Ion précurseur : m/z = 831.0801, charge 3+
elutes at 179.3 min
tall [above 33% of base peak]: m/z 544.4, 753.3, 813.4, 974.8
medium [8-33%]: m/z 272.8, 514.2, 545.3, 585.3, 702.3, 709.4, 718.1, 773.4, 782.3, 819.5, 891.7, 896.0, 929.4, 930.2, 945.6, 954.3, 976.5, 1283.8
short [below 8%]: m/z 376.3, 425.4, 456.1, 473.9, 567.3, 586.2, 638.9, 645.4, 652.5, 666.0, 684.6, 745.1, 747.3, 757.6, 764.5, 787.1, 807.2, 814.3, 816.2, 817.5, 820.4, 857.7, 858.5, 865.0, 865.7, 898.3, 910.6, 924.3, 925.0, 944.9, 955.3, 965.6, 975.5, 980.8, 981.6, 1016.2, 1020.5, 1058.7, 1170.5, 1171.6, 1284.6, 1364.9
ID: (ac)-SSPEAAC(cam)ALQIIEDDFGTPAK(tmt) [0.99]
Calculated mass: 2490.2151 Da; Precursor error: +1.3 ppm; Species: Paratrimastix pyriformis; Observed mass: 2490.218 Da
Annotated peaks: 376.3 y1 | 544.4 y3 | 272.8 y3++ | 645.4 y4 | 702.3 y5 | 425.4 y6++ | 718.1 y11++ | 782.3 y12++ | 954.3 y15++ | 514.2 b5 | 585.3 b6 | 816.2 b8 | 929.4 b9 | 1170.5 b11 | 1283.8 b12 | 764.5 b14++ | 974.8 b18++ | 1058.7 b20++ | 865.0 y14-H2O++ | 567.3 b6-H2O | 545.3 y3 M+1 | 586.2 b6 M+1 | 1171.6 b11 M+1 | 1284.6 b12 M+1

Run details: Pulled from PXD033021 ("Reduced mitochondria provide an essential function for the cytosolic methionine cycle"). The analysed material came from Paratrimastix pyriformis. Sample details: material: cells; tmt channels: differential centrifugation subcellular fractions (LOPIT). Enzymatic digestion was performed using trypsin. Tandem mass spectra were obtained on Orbitrap Fusion by means of CID fragmentation. Fragments were measured at unit resolution, so match them within 0.5 m/z.